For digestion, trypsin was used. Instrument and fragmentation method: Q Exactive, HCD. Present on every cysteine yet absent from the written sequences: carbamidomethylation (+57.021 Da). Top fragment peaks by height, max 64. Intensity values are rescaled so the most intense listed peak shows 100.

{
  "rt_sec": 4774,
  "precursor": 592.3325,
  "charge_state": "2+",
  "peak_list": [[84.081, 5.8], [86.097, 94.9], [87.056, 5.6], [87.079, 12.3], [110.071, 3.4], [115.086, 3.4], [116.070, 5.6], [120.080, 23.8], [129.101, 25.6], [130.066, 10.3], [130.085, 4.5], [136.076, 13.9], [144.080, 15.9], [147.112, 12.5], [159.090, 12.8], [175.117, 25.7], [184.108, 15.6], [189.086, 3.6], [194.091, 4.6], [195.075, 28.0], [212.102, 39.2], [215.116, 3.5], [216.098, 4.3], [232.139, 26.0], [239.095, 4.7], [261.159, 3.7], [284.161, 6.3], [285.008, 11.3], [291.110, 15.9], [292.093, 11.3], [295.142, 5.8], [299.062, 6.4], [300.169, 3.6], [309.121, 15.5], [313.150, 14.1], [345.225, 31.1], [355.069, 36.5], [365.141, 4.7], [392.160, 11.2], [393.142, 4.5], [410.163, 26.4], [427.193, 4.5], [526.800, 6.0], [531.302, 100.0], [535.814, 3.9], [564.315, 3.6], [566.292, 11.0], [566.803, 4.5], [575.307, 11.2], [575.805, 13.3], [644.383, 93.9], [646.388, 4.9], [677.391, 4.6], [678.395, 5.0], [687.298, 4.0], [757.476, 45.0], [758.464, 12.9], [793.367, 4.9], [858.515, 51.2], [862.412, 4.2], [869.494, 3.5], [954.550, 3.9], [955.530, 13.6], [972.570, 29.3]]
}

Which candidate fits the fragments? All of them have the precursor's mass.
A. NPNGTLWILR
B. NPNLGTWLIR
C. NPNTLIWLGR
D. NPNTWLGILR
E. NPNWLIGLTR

Selected: C, NPNTLIWLGR. The b and y ions that match come to 4 for A, 4 for B, 10 for C, 6 for D and 4 for E.

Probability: 99%
Assigned peaks:
Imm-L/I 86.097
a1 87.056
Imm-W 159.090
y1 175.117
a2 184.108
b2-H2O 194.091
b2-NH3 195.075
b2 212.102
y2-NH3 215.116
int. NT 216.098
y2 232.139
int. IW 300.169
b3-NH3 309.121
int. PNT 313.150
y3 345.225
b4-NH3 410.163
b4 427.193
y9-NH3++ 526.800
y4 531.302
y5 644.383
y6 757.476
y7 858.515
y8-H2O 954.550
y8-NH3 955.530
y8 972.570